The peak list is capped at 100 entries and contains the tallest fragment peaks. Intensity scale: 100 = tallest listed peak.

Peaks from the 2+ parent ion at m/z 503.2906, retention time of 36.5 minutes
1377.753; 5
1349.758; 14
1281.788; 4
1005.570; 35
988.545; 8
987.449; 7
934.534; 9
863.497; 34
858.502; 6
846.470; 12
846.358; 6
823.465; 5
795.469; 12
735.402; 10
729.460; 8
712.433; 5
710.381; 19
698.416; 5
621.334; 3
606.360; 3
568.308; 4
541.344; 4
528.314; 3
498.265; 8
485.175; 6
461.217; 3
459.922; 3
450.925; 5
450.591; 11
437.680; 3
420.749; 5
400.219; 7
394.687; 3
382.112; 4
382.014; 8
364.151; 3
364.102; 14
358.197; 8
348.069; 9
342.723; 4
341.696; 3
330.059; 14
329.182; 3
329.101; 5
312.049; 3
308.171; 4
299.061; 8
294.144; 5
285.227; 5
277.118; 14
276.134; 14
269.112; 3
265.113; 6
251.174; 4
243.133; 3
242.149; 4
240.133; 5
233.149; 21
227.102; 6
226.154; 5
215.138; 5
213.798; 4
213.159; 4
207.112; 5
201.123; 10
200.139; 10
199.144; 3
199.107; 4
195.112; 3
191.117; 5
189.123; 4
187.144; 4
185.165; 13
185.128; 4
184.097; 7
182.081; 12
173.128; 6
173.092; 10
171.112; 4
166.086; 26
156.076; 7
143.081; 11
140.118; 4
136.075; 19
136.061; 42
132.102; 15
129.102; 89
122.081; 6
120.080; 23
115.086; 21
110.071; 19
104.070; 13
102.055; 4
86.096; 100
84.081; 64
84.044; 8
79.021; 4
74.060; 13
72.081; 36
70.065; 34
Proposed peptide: AAKEKALQF
Conf.: confident
Modified residues: none
Theoretical neutral mass: 1004.5655 Da
Precursor mass error: +1.2 ppm
Bond coverage: 7 of 8
Observed mass: 1004.567 Da
Order taken from the database: A6-L7
Peak annotations: 84.044 -> imm. E-H2O, 84.081 -> imm. K-NH3, 86.096 -> imm. L/I, 102.055 -> imm. E, 115.086 -> a2, 120.080 -> imm. F, 143.081 -> b2, 166.086 -> y1, 276.134 -> y2-H2O, 277.118 -> y2-NH3, 294.144 -> y2, 329.182 -> internal-AKE, 400.219 -> b4, 420.749 -> b8²⁺, 528.314 -> b5, 606.360 -> y5, 712.433 -> b7, 735.402 -> y6, 823.465 -> b8-NH3, 846.470 -> y7-NH3, 863.497 -> y7, 934.534 -> y8, 1005.570 -> p

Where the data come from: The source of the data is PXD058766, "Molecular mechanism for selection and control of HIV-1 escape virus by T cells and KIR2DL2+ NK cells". Species listed for the study: Homo sapiens and Human immunodeficiency virus 1. Sample conditions: strain: CD4.221-C*12:02; material: B lymphoblastoid cells; treatment: HIV-1 NL4-3 infection; genotype: virus wild type; time: 3 days post infection; extract: HLA class I peptides (W6/32 immunoprecipitation); fraction: odd fraction pool. Was there a digestion step? No, the peptides were measured without protease treatment. Spectra from Q Exactive HF.